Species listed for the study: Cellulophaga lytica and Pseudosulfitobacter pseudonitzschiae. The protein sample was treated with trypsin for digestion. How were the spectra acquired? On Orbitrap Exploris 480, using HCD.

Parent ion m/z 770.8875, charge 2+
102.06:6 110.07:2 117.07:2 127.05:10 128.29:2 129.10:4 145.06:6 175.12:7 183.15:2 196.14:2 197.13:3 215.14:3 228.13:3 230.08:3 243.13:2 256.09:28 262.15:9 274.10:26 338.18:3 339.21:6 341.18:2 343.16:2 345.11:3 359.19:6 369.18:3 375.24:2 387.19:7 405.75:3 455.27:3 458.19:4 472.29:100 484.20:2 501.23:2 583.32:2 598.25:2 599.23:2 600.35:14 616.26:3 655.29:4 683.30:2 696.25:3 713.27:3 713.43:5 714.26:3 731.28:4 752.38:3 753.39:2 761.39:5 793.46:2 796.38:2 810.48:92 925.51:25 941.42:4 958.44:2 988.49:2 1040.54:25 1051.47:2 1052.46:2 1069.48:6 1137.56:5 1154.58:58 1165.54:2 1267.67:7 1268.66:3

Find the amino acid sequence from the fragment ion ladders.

Taking the precursor at m/z 770.8875 with its charge of 2+, we get a neutral mass of 1539.760 Da.

The y ions, taken from the C-terminus, build up from water plus a proton (19.018):
y1 175.12: +156.10 = R
y2 262.15: +87.03 = S
y3 375.24: +113.09 = L/I
y4 472.29: +97.05 = P
y5 600.35: +128.06 = Q
y6 713.43: +113.08 = L/I
y7 810.48: +97.05 = P
y8 925.51: +115.03 = D
y9 1040.54: +115.03 = D
y10 1154.58: +114.04 = N
y11 1267.67: +113.09 = L/I
End of the y ladder to MH+: 273.10 = tentatively S + W, order unknown

b series, N-terminal residue first, counted from a proton (1.007):
b2 145.06: +144.05 = tentatively G + S, order unknown
b3 274.10: +129.04 = E
b4 387.19: +113.09 = L/I
b5 501.23: +114.04 = N
b6 616.26: +115.03 = D
b7 731.28: +115.02 = D
b9 941.42: +210.14 = tentatively L/I + P, order unknown
b10 1069.48: +128.06 = Q

That gives {144.05}ELNDDPLQPLSR; these steps do not settle the rest. Any L could be I.

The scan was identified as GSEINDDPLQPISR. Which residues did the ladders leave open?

144.05: GS, 144.053 by calculation
Whole peptide: calculated 1539.753 Da, measured 1539.760.

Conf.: 99%
Annotated peaks:
E immonium	102.06
a2+	117.07
b2-H2O+	127.05
b2+	145.06
y1+	175.12
internal-EI-CO	215.14
internal-IN	228.13
internal-ND	230.08
internal-EI	243.13
b3-H2O+	256.09
y2+	262.15
b3+	274.10
internal-IND	343.16
internal-NDD	345.11
a4+	359.19
b4-H2O+	369.18
y3+	375.24
b4+	387.19
y7++	405.75
y4-NH3+	455.27
internal-INDD	458.19
y4+	472.29
b5-NH3+	484.20
b5+	501.23
y5-NH3+	583.32
b6-H2O+	598.25
b6-NH3+	599.23
y5+	600.35
b6+	616.26
b7-H2O+	713.27
y6+	713.43
b7-NH3+	714.26
b7+	731.28
y7-NH3+	793.46
y7+	810.48
y8+	925.51
b9+	941.42
y9+	1040.54
b10-H2O+	1051.47
b10+	1069.48
y10-NH3+	1137.56
y10+	1154.58
y11+	1267.67